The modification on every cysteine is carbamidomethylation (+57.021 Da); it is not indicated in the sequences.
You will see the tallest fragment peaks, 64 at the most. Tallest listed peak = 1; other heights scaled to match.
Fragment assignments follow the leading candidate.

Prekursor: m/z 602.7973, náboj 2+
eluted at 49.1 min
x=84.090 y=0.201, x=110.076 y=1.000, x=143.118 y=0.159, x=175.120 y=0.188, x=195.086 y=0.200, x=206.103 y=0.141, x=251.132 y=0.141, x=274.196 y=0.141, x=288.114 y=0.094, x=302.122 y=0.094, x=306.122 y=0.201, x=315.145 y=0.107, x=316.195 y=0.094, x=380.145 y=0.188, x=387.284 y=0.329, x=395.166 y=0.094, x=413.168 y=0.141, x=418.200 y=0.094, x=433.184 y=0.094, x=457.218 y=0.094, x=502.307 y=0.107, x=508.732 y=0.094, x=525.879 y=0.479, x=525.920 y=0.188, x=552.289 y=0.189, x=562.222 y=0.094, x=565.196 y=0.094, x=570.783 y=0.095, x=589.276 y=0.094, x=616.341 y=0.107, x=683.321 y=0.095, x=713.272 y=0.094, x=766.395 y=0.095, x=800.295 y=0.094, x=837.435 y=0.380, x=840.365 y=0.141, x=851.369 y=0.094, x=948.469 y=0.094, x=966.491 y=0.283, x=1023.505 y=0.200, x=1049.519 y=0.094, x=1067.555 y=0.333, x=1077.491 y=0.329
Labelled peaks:
175.12  y(1)
502.31  y(4)
766.40  y(6)
837.44  y(7)
966.49  y(8)
1067.56  y(9)
948.47  y(8)-H2O
1049.52  y(9)-H2O
380.15  int. TYD
Candidate peptides: {"HTEATYDLVR": 0.99}
Modified residues: none
Theoretical neutral mass: 1203.5884 Da
Error: -6.9 ppm
Protein match: UDP-N-acetylglucosamine 1-carboxyvinyltransferase (murA, P56189)
Species: Helicobacter pylori
Observed mass: 1203.580 Da

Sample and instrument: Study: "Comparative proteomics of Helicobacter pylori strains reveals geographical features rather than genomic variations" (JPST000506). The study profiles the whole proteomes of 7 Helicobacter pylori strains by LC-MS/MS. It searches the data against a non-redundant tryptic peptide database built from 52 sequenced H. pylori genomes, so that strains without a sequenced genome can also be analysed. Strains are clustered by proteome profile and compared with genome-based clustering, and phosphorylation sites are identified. Experimental condition: organism: Helicobacter pylori. The proteins had been digested by trypsin.